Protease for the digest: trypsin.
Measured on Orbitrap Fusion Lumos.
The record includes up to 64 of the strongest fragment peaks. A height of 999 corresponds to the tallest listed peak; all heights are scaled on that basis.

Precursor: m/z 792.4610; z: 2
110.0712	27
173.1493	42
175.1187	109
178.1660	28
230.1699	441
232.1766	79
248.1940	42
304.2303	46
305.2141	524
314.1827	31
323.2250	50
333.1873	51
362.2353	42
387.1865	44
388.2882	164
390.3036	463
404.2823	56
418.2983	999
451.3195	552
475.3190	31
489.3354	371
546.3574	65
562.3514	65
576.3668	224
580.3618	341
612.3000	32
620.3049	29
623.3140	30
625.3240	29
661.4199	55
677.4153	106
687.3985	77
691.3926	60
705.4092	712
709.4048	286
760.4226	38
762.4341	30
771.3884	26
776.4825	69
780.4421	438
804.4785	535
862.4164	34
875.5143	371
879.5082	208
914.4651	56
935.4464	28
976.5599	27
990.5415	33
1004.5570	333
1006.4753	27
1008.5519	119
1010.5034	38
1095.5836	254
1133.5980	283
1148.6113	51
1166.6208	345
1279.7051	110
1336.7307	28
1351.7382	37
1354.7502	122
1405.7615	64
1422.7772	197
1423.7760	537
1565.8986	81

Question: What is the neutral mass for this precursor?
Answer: First m/z − 1.00728, then × 2: 1582.907 Da.

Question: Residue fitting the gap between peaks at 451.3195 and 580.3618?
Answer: The step is 129.0423; glutamate (E) has residue mass 129.0426 and matches it.

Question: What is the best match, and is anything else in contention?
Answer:
1. [+304.2071]-IASEVAEEK[+304.2071] (99%)

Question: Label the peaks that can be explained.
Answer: 418.2983 [b1+], 705.4092 [b4+], 451.3195 [y1+], 804.4785 [b5+], 305.2141 [cleaved tag], 390.3036 [a1+], 780.4421 [y4+], 489.3354 [b2+], 875.5143 [b6+], 1166.6208 [y8+], 580.3618 [y2+], 1004.5570 [b7+], 709.4048 [y3+], 1133.5980 [b8+], 1095.5836 [y7+], 576.3668 [b3+], 879.5082 [y5+], 1008.5519 [y6+], 677.4153 [a4+], 687.3985 [b4-H2O+], 776.4825 [a5+], 562.3514 [y2-H2O+], 691.3926 [y3-H2O+], 1148.6113 [y8-H2O+], 387.1865 [ASEV internal], 990.5415 [y6-H2O+], 762.4341 [y4-H2O+], 976.5599 [a7+]